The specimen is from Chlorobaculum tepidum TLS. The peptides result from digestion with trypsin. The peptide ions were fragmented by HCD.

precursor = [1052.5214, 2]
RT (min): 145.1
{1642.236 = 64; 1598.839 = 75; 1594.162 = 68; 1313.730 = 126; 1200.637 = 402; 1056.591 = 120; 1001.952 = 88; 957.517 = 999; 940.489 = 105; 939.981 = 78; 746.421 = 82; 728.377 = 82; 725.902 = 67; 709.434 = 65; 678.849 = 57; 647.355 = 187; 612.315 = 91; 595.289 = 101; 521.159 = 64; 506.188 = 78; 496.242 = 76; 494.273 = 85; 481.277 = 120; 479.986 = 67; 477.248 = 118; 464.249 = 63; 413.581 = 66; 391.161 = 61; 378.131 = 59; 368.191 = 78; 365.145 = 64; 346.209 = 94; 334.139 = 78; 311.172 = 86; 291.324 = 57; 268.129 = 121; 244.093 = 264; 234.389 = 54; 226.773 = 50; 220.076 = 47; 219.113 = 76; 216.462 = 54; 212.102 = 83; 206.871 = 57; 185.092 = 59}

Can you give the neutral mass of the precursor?
Evaluating 2 × (m/z − 1.00728) gives 2103.028 Da.

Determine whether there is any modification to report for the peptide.
Yes; deamidation on N1.

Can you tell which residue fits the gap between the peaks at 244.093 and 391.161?
The observed gap, 147.068, agrees with the residue mass of phenylalanine (F), 147.068.

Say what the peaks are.
346.209: y3 +AQK, 477.248: y4 +M, 647.355: y6 +GL, 746.421: y7 +V, 957.517: y9 +PN, 1056.591: y10 +V, 1200.637: y12 +GS, 1313.730: y13 +I, 244.093: b3 +N[Deamidated]GA, 391.161: b4 +F, 506.188: b5 +D, 940.489: y9-NH3, 185.092: PS internal, 212.102: PN internal, 219.113: AF internal, 311.172: VPN internal, 334.139: AFD internal, 368.191: PNVG internal, 481.277: PNVGL internal, 612.315: PNVGLM internal

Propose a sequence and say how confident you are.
{"N[Deamidated]GAFDPSTIGSVPNVGLMAQK": "95%"}